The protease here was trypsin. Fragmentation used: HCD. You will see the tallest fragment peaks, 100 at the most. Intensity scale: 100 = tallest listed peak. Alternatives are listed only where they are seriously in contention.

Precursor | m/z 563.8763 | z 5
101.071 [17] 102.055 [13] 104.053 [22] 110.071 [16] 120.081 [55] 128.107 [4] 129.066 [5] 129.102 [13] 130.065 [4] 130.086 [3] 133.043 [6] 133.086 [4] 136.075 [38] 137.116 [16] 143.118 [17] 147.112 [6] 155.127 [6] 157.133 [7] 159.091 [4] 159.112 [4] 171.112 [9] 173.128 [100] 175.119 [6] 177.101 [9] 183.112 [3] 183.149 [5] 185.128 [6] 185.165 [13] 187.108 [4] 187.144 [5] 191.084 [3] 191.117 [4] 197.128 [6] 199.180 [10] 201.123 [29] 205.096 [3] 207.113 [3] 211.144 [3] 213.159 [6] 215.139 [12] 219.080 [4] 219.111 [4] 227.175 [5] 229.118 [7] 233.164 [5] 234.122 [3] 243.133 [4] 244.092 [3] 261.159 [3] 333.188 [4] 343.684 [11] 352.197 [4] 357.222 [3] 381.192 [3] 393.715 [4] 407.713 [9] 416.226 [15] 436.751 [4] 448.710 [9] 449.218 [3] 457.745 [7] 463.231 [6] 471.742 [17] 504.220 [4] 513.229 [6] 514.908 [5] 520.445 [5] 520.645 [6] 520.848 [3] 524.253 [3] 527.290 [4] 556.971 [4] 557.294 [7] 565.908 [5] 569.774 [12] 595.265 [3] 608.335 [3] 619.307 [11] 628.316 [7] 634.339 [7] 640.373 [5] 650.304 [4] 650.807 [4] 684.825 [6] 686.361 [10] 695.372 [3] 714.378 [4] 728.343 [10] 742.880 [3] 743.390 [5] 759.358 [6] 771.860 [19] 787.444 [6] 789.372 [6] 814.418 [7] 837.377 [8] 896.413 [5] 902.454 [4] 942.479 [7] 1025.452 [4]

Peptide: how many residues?
A total of 25 residues.

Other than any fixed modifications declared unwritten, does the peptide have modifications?
No, none.

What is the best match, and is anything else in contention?
SIPLRGFDQQMSSMVIEHMASHGTR - 99%

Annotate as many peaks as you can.
101.071 -> Imm-Q, 102.055 -> Imm-E, 104.053 -> Imm-M, 110.071 -> Imm-H, 120.081 -> Imm-F, 173.128 -> a2, 175.119 -> y1, 177.101 -> int(GF-28), 183.112 -> b2-18, 183.149 -> int(IP-28), 185.165 -> int(VI-28), 191.084 -> int(MS-28), 201.123 -> b2, 205.096 -> int(GF), 211.144 -> int(IP), 213.159 -> int(VI), 215.139 -> int(IE-28), 219.080 -> int(MS), 243.133 -> int(IE), 244.092 -> int(DQ), 333.188 -> y3, 448.710 -> y8^2, 513.229 -> y9^2, 514.908 -> y14^3, 569.774 -> y10^2, 619.307 -> y11^2, 628.316 -> y6, 684.825 -> y12^2, 686.361 -> int(PLRGFD), 728.343 -> y13^2, 759.358 -> y7, 771.860 -> y14^2, 837.377 -> y15^2, 896.413 -> y8, 1025.452 -> y9

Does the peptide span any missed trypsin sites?
Count: 1. Location: after R5.

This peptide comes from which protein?
Thioredoxin reductase 2, mitochondrial (TXNRD2, Q9NNW7), residues 250 to 274.

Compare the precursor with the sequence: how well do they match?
+3.1 ppm, based on a calculated m/z of 563.8746.

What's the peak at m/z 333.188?
The peak at m/z 333.188 is the ion y3, which here means the last 3 residues (GTR), charge 1+.